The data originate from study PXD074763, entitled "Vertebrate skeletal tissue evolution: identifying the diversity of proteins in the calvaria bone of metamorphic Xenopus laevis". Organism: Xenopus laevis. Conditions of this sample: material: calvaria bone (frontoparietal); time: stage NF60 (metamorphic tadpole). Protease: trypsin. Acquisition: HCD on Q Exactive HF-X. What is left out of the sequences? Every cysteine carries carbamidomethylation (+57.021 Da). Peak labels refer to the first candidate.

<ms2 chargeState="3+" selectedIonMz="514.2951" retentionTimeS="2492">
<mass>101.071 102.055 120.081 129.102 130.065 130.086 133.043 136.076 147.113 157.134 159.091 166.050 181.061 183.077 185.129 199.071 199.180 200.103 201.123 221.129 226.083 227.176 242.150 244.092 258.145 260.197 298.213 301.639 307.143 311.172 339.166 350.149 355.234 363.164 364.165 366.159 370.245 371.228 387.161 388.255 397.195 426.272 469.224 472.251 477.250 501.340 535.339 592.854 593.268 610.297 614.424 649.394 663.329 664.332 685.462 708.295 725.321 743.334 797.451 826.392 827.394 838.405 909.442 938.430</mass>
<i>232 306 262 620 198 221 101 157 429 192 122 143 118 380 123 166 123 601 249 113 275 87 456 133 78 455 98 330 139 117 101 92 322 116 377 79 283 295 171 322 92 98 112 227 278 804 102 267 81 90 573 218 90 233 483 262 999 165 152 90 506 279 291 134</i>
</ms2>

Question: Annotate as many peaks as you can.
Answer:
m/z 147.113: y1 +K
m/z 260.197: y2 +L
m/z 388.255: y3 +Q
m/z 501.340: y4 +I
m/z 614.424: y5 +L
m/z 685.462: y6 +A
m/z 535.339: y9^2+ +RDI
m/z 592.854: y10^2+ +D
m/z 649.394: y11^2+ +L
m/z 244.092: b2 +EN
m/z 743.334: b6
m/z 129.102: y1-H2O
m/z 130.086: y1-NH3
m/z 370.245: y3-H2O
m/z 371.228: y3-NH3
m/z 226.083: b2-H2O
m/z 339.166: b3-H2O
m/z 610.297: b5-H2O
m/z 725.321: b6-H2O
m/z 363.164: b6-H2O^2+
m/z 838.405: b7-H2O
m/z 909.442: b8-H2O
m/z 102.055: a1
m/z 157.134: int(IA-CO)
m/z 185.129: int(IA)
m/z 199.180: int(LI-CO)
m/z 227.176: int(LI)
m/z 242.150: int(IQ)
m/z 298.213: int(IAL)
m/z 355.234: int(LIQ)
m/z 387.161: int(DRD)
m/z 426.272: int(ALIQ)
m/z 101.071: imm Q

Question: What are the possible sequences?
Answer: {"ENLDRDIALIQLK": "99%"}